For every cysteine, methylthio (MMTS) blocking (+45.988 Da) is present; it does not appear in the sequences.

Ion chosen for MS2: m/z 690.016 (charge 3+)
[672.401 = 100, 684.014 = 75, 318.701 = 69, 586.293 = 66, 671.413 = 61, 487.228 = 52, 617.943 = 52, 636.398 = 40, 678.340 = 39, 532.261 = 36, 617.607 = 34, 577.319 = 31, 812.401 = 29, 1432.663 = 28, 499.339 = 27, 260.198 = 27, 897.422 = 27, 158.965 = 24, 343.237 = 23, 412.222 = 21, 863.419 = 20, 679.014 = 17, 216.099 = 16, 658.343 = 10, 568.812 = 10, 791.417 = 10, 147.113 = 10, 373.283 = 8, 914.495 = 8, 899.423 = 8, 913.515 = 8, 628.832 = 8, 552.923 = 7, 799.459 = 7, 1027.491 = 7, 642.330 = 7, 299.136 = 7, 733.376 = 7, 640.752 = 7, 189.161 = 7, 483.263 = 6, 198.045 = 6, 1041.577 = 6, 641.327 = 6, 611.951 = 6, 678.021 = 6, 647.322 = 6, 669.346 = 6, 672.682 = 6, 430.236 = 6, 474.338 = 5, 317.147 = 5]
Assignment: no confident match
Precursor neutral mass: 2067.026 Da

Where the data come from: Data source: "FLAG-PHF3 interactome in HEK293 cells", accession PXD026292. The sample material stems from Homo sapiens. Digestion enzyme: trypsin. Recorded with HCD fragmentation (instrument: Q Exactive).